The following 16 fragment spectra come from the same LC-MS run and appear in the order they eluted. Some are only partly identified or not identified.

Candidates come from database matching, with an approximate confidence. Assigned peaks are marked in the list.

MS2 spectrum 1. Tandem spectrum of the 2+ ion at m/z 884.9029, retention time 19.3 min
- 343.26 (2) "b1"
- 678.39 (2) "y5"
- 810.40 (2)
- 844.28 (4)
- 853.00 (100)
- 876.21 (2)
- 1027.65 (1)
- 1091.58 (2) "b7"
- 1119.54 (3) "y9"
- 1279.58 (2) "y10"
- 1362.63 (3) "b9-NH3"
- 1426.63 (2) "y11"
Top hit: (tmt)-IM(ox)C(cam)PSQEC(cam)QTNR
Assignment confidence: very likely
Other contenders: none
Elemental formula: C66[13C]4H118N21[15N]O25S3
Intensity explained: 13%
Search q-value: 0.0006
Termini: one end was not made by the enzyme

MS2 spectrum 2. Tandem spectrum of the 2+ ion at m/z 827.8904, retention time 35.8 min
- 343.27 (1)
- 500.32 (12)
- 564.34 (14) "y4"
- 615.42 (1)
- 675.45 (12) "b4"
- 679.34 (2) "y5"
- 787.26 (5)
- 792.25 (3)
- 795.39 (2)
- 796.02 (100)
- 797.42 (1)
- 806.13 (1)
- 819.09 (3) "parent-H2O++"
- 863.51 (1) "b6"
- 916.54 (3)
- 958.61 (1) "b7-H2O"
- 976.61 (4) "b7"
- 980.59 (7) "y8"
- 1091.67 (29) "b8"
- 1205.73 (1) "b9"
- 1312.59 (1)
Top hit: (tmt)-LC(cam)GDTSLN(deam)NM(ox)QR
Assignment confidence: near certain
Other contenders: none
Elemental formula: C62[13C]4H112N19[15N]O25S2
Intensity explained: 36%
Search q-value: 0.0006

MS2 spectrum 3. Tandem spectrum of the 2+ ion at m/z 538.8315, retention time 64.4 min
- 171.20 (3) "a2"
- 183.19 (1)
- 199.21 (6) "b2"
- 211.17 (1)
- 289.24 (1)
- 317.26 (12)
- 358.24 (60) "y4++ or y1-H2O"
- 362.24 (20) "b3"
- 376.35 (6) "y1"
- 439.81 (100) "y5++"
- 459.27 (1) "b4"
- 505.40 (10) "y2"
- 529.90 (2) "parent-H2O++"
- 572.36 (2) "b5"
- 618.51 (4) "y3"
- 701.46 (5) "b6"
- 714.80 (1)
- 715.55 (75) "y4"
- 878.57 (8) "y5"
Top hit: VVYPLEK(tmt)
Assignment confidence: near certain
Other contenders: none
Elemental formula: C49[13C]4H86N9[15N]O13
Intensity explained: 95%
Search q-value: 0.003

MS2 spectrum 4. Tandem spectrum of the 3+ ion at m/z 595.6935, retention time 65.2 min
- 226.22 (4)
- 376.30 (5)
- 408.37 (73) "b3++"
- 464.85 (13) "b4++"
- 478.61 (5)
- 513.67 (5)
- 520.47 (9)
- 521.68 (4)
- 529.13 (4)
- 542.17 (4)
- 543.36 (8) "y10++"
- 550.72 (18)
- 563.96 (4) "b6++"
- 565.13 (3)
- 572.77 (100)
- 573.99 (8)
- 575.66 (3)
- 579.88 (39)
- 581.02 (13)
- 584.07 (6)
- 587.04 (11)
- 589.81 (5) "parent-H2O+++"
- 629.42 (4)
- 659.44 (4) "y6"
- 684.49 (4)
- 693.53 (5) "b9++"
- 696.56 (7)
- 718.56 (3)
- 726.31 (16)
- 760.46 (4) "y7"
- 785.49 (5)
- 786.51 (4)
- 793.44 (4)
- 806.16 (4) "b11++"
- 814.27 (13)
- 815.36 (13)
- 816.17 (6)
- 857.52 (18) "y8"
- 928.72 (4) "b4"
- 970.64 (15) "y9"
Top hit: (tmt)-K(tmt)LDIPTGTTPQR
Assignment confidence: near certain
Other contenders: none
Elemental formula: C73[13C]8H139N19[15N]2O23
Intensity explained: 33%
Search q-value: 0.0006
Termini: one end was not made by the enzyme

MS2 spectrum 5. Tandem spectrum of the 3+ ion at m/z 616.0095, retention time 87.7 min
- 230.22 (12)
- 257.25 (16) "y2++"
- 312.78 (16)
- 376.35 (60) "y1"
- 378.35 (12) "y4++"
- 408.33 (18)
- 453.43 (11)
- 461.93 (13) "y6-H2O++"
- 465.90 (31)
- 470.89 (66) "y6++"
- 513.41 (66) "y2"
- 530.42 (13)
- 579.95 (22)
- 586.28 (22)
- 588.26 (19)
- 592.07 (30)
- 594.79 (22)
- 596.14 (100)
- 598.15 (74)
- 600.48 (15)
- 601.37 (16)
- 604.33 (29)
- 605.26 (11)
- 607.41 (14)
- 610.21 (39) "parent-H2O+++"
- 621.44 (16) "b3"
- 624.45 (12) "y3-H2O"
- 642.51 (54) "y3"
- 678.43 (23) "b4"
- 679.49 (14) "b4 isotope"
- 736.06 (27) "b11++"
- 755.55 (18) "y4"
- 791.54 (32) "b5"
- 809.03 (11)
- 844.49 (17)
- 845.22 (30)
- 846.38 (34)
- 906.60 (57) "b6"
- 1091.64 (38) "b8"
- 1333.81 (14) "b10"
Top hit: (tmt)-DIYGLN(deam)GQIEHK(tmt)
Assignment confidence: near certain
Other contenders: none
Elemental formula: C77[13C]8H134N18[15N]2O25
Intensity explained: 50%
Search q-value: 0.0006

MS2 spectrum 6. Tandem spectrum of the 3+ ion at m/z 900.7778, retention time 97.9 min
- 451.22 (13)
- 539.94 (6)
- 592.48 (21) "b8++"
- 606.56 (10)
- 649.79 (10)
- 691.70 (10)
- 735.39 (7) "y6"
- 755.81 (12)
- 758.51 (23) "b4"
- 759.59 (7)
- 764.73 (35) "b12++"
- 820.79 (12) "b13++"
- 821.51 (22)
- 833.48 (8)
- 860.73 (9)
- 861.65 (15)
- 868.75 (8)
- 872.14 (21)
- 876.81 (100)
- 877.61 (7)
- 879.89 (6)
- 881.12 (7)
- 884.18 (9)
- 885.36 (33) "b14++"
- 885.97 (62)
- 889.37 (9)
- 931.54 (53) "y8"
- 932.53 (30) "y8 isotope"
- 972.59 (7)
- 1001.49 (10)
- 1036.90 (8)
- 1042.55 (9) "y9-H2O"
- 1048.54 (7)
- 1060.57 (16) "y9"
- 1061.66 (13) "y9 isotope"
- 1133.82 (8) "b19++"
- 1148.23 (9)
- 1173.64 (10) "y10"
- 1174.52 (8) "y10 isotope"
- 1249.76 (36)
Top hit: (tmt)-LYHDPNVN(deam)GGTELEPVEGNPYR
Assignment confidence: likely
Other contenders: (tmt)-LYHDPN(deam)VNGGTELEPVEGNPYR, long shot
The site of the modification is ambiguous.

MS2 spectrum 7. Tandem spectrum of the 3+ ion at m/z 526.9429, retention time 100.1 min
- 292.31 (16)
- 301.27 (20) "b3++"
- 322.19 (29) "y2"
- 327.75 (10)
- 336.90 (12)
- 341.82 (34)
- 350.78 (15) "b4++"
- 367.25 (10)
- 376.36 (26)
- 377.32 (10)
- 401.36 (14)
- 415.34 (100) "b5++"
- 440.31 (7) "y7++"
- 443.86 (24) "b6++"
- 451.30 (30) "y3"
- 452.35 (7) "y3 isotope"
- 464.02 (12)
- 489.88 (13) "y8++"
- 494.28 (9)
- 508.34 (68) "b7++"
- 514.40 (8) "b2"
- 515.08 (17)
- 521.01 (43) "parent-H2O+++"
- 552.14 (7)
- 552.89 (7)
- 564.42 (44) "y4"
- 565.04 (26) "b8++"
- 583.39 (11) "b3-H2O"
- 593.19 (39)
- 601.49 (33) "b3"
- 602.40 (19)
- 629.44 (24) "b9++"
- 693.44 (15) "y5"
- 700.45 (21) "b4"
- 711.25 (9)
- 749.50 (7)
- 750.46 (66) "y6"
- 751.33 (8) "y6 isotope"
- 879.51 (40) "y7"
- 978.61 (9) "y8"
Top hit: (tmt)-HFSVEGQ(deam)LEFR
Assignment confidence: near certain
Other contenders: none
Elemental formula: C69[13C]4H108N17[15N]O21
Intensity explained: 72%
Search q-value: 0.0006

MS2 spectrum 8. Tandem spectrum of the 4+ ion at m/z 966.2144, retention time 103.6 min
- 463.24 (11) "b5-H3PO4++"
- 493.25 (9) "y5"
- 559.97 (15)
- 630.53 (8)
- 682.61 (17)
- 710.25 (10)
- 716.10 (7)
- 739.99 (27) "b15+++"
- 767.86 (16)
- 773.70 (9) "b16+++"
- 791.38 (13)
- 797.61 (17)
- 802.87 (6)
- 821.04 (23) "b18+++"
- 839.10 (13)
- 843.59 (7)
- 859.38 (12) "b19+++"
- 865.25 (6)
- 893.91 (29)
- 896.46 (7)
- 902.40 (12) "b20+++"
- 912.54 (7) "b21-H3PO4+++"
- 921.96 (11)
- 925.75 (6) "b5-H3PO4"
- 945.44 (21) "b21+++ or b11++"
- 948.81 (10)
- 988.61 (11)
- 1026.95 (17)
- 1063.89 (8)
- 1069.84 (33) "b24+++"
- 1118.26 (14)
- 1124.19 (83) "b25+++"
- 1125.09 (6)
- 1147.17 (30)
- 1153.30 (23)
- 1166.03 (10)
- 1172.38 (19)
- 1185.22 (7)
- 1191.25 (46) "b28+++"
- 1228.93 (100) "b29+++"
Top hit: (tmt)-K(tmt)S(ph)PATPQAK(tmt)PDGVTATAADEEEDEYSGGLC(cam)
Assignment confidence: toss-up
Other contenders: (tmt)-K(tmt)SPAT(ph)PQAK(tmt)PDGVTATAADEEEDEYSGGLC(cam), long shot
The site of the modification is ambiguous.

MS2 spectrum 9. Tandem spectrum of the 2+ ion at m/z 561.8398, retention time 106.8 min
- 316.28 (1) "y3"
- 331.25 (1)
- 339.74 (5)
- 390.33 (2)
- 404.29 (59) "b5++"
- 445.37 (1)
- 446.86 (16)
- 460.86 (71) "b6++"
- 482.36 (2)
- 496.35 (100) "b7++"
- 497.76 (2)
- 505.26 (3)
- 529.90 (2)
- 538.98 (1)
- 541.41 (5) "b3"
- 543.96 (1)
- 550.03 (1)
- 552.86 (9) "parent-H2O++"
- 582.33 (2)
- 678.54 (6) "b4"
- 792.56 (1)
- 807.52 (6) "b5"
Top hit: (tmt)-TPLHEIAL
Assignment confidence: near certain
Other contenders: none
Elemental formula: C49[13C]4H88N11[15N]O14
Intensity explained: 86%
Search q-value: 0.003
Termini: one end was not made by the enzyme

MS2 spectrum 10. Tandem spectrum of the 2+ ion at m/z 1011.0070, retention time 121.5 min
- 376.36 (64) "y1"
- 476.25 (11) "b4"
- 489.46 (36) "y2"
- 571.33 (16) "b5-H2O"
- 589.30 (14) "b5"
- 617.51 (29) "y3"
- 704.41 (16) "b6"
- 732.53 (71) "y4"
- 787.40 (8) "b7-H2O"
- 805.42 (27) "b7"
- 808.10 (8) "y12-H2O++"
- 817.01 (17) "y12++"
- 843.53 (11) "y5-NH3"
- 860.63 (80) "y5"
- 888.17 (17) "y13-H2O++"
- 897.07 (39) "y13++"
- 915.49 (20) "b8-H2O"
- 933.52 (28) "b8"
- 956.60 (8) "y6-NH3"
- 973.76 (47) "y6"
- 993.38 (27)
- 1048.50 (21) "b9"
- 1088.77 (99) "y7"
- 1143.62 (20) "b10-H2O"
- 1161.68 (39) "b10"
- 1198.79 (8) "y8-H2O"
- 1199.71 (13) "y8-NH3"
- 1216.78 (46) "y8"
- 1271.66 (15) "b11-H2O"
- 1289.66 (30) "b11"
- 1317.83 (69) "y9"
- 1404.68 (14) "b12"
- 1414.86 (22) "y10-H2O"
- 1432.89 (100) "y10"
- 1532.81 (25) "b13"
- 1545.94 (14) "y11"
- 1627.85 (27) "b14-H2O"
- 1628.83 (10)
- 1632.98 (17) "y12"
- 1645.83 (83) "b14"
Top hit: DLC(cam)SLDTQDLQDQLK(tmt)
Assignment confidence: near certain
Other contenders: none
Elemental formula: C81[13C]4H142N21[15N]O32S
Intensity explained: 97%
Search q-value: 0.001

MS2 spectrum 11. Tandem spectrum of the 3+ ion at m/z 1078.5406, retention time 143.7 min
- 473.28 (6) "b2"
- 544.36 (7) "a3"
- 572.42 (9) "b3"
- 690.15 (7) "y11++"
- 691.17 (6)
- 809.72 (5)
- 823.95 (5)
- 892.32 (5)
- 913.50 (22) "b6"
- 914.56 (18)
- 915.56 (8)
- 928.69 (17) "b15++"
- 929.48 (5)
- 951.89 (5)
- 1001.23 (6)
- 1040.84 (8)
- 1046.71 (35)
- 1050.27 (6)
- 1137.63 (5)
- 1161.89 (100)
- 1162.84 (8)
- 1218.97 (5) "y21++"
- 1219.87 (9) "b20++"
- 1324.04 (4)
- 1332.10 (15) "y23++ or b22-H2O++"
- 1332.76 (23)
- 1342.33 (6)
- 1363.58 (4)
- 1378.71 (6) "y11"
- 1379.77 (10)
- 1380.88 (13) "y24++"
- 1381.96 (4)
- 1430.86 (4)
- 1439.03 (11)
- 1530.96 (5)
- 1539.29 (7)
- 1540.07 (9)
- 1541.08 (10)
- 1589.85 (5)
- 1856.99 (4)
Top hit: (tmt)-ENVPEN(deam)SRPATGYPLPPQIFNESQYR
Assignment confidence: toss-up
Other contenders: (tmt)-ENVPENSRPATGYPLPPQIFN(deam)ESQYR, long shot
The site of the modification is ambiguous.

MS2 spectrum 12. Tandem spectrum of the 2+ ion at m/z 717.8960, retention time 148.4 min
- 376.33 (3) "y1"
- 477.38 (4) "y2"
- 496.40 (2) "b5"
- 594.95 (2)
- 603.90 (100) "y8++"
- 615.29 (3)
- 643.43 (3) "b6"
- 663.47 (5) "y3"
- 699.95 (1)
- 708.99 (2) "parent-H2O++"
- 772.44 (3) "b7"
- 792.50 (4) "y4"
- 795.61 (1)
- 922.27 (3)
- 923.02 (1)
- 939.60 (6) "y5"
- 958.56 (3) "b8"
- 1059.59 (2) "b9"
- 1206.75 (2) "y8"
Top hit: VEPGIFEWTK(tmt)
Assignment confidence: very likely
Other contenders: VEPGLFEWTK(tmt), long shot
The sequence fits with Ile and with Leu.
Elemental formula: C66[13C]4H104N13[15N]O18
Intensity explained: 92%
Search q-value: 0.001

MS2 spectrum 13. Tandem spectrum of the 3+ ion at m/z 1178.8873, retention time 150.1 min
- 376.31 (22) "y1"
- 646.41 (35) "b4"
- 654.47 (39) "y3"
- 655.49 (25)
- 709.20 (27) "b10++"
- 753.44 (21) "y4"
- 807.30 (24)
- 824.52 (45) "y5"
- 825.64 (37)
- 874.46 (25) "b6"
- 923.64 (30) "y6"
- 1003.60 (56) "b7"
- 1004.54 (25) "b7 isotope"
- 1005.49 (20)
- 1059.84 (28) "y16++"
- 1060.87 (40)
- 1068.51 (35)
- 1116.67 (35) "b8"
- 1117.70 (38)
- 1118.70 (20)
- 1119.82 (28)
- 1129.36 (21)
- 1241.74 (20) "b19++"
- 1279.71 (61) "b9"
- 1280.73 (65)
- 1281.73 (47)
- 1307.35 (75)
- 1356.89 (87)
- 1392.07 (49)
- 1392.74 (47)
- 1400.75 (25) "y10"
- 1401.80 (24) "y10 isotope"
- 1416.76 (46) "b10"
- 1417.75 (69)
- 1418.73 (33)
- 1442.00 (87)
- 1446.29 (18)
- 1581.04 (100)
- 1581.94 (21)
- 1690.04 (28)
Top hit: (tmt)-AETDVEEIYHPVMC(cam)TEC(cam)STEVAVYDK(tmt) as its M+1 isotope
Assignment confidence: near certain
Other contenders: none
Elemental formula: C146[13C]8H239N33[15N]2O53S3
Intensity explained: 36%
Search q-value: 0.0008

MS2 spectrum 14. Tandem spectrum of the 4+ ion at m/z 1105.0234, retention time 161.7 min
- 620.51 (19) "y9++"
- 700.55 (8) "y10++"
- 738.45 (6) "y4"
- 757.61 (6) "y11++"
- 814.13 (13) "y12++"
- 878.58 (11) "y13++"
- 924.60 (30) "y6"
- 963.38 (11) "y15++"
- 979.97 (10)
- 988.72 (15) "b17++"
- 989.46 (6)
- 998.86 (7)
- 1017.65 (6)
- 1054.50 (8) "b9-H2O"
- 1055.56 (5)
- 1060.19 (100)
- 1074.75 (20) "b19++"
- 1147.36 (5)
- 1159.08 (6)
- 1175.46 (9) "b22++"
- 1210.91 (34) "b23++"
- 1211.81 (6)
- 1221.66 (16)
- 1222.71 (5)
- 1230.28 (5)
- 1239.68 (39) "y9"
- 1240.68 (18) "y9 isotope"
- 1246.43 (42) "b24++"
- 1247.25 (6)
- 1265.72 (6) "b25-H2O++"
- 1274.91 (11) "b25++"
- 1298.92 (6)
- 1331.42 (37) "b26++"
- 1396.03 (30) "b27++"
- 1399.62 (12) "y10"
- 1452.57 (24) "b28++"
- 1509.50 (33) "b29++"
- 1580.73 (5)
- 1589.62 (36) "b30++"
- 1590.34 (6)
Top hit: (tmt)-SALEAGQVSSALTC(cam)HSFGDGSGAAGLELNC(cam)PSMGENTM(ox)K(tmt) as its M+1 isotope
Assignment confidence: very likely
Other contenders: none
Elemental formula: C176[13C]8H297N49[15N]2O66S4
Intensity explained: 71%
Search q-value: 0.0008

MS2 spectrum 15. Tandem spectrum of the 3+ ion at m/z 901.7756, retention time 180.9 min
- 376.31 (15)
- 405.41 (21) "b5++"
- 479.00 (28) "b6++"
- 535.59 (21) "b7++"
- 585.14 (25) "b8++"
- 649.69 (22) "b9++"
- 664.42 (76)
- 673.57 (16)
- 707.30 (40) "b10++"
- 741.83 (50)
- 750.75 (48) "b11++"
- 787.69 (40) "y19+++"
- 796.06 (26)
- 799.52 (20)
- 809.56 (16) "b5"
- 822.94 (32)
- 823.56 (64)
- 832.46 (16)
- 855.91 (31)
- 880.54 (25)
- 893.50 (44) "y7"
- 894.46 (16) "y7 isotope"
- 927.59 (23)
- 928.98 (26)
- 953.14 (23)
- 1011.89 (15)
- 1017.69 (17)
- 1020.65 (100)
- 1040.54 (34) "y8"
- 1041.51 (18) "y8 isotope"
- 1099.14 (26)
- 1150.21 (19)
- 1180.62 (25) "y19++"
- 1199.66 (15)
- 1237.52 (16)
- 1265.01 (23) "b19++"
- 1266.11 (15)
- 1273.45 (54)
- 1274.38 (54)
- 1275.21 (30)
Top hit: (tmt)-IISEHFLVEDSYFPENMC(cam)SR as its M+1 isotope
Assignment confidence: very likely
Other contenders: none
Elemental formula: C117[13C]4H181N28[15N]O37S2
Intensity explained: 34%
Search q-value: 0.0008

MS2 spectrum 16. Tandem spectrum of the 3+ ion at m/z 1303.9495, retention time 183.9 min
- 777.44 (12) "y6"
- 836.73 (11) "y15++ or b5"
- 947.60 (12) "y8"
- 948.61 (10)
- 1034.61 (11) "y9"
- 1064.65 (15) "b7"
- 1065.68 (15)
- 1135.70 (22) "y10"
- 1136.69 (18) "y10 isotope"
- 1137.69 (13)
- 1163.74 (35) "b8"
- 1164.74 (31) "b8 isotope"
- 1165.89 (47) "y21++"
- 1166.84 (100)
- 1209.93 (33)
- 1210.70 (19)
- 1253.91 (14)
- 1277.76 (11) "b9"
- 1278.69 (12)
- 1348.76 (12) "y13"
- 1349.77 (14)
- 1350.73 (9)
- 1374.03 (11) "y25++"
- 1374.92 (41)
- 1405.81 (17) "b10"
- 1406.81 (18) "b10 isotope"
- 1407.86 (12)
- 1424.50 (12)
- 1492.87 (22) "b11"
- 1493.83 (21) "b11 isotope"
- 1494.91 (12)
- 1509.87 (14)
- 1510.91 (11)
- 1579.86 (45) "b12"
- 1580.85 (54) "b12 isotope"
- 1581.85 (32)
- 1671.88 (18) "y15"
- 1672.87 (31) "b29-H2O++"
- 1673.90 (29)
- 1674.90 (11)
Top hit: (tmt)-QLSYDEVVNQSSPSNC(cam)TVYC(cam)GGVTSGLTEQLMR as its M+1 isotope
Assignment confidence: likely
Other contenders: none

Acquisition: The sample comes from Homo sapiens. Sample conditions: run type: fraction series; strain: Jurkat; material: cells; health: T-cell acute lymphoblastic leukemia cell line; time: 4 hours; tmt channels: vehicle (DMSO) x3, ALV1 1 µM, ALV2 1 µM; fraction: 20. Proteolysis was carried out with trypsin. Instrument and fragmentation method: Orbitrap Fusion Lumos, CID. Fragment tolerance: 0.5 m/z.